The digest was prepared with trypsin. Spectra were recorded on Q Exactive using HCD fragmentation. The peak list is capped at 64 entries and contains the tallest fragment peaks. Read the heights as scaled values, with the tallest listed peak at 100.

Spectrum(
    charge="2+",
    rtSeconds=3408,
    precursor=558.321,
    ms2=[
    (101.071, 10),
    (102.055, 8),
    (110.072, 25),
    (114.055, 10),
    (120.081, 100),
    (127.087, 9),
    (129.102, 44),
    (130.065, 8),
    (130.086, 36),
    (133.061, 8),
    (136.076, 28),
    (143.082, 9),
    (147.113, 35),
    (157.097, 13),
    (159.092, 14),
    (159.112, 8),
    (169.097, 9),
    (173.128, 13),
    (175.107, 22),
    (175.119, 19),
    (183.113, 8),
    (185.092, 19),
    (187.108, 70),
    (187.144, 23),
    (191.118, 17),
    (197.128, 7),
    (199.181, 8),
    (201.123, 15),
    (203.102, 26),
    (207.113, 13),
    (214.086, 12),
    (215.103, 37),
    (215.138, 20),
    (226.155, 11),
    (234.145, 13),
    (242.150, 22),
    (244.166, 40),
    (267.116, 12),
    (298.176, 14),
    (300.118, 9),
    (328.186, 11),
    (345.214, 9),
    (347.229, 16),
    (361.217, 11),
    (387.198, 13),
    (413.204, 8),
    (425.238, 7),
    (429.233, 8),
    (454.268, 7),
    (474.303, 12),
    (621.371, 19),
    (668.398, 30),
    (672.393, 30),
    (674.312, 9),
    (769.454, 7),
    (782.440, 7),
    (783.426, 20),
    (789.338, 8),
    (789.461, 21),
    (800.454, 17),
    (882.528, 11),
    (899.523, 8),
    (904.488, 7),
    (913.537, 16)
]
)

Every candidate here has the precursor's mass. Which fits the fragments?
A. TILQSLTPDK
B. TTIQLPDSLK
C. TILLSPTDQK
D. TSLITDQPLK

B. Looking at matched b and y ions, we get 2 for A, 6 for B, 2 for C and 1 for D.

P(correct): 99%
Explained peaks:
129.102 → y1-H2O
130.086 → y1-NH3
147.113 → y1
672.393 → y6
203.102 → b2
175.107 → a2
783.426 → y7-NH3
185.092 → b2-H2O
800.454 → y7
347.229 → y3
913.537 → y8
298.176 → b3-H2O
328.186 → y6-NH3++
101.071 → imm(Q)
300.118 → internal PDS
413.204 → internal LPDS
782.440 → y7-H2O